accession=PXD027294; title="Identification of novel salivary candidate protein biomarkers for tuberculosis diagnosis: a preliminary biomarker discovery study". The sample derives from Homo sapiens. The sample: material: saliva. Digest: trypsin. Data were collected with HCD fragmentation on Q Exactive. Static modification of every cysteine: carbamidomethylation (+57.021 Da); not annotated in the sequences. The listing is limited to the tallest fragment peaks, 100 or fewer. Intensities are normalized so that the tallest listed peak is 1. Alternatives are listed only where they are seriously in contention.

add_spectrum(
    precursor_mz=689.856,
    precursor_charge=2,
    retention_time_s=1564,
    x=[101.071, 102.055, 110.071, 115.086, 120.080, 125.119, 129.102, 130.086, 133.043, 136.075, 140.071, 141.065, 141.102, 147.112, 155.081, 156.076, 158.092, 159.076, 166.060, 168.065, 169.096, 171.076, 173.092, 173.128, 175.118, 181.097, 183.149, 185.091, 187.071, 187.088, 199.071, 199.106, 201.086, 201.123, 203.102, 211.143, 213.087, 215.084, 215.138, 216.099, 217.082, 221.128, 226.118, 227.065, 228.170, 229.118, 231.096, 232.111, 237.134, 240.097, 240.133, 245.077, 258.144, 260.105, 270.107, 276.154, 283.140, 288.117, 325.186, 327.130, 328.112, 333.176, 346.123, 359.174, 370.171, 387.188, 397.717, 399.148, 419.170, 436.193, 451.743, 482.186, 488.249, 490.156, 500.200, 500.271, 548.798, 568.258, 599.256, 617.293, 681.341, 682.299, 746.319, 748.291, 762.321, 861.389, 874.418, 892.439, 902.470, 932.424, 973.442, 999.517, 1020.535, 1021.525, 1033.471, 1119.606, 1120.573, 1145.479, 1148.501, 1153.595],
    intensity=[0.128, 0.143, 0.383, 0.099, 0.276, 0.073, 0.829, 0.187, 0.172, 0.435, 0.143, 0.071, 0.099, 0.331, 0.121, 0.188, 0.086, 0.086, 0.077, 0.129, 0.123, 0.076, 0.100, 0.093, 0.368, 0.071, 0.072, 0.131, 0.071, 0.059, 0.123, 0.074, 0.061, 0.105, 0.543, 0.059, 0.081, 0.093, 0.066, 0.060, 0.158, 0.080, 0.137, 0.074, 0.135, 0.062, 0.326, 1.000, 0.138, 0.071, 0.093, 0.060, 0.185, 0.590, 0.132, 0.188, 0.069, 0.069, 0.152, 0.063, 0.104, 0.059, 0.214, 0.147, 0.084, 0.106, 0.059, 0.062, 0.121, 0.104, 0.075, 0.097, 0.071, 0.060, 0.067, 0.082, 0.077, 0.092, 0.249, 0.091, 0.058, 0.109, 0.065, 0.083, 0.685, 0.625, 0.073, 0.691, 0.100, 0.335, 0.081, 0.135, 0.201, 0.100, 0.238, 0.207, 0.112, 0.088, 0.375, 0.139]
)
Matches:
- CVVKPLNYEEK - 99%
Mods: only the fixed ones
Theoretical neutral mass: 1377.6962 Da
Intensity explained: 36%
Backbone bonds with an ion: 7 of 10
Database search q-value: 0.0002
Protein: Desmocollin-2 (DSC2, Q02487)
Taxon: Homo sapiens
Measured neutral mass: 1377.697 Da
Fragment matches: 147.11 is y1, 276.15 is y2, 568.26 is y4, 682.30 is y5, 892.44 is y7, 1020.54 is y8, 1119.61 is y9, 260.11 is b2, 359.17 is b3, 129.10 is y1-18, 130.09 is y1-17, 258.14 is y2-18, 387.19 is y3-18, 874.42 is y7-18, 397.72 is b7-17(2+), 133.04 is a1, 232.11 is a2, 681.34 is prec-17(2+), 325.19 is int PLN, 488.25 is int PLNY, 617.29 is int PLNYE, 102.06 is imm(E), 136.08 is imm(Y)